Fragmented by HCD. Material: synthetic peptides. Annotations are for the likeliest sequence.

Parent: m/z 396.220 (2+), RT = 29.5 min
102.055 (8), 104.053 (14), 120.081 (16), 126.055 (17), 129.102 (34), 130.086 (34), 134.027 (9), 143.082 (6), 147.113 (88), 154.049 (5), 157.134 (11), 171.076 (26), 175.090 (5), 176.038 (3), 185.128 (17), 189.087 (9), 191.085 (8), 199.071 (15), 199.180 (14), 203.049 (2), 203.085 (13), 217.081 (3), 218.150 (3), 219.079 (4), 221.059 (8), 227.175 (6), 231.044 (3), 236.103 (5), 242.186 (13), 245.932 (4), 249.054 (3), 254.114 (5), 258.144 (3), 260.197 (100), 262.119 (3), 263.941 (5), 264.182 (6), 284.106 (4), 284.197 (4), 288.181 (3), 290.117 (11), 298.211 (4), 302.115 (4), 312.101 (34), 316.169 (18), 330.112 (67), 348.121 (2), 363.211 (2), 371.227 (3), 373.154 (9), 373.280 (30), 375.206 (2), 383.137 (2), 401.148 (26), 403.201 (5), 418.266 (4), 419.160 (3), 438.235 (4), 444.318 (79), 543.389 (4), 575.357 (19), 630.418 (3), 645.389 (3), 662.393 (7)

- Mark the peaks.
  147.113	y1 +K
260.197	y2 +I
373.280	y3 +I
444.318	y4 +A
575.357	y5 +M
288.181	y5 2+
662.393	y6 +S
217.081	b2 +ES
348.121	b3 +M
419.160	b4 +A
129.102	y1-H2O
130.086	y1-NH3
242.186	y2-H2O
199.071	b2-H2O
330.112	b3-H2O
401.148	b4-H2O
102.055	a1
189.087	a2
157.134	internal AI-CO
175.090	internal MA-CO
185.128	internal AI
191.085	internal SM-CO
199.180	internal II-CO
203.085	internal MA
219.079	internal SM
227.175	internal II
290.117	internal SMA
298.211	internal AII
316.169	internal MAI
403.201	internal SMAI
104.053	immonium M

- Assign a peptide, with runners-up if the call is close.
  - ESMAIIK, almost certain, 99%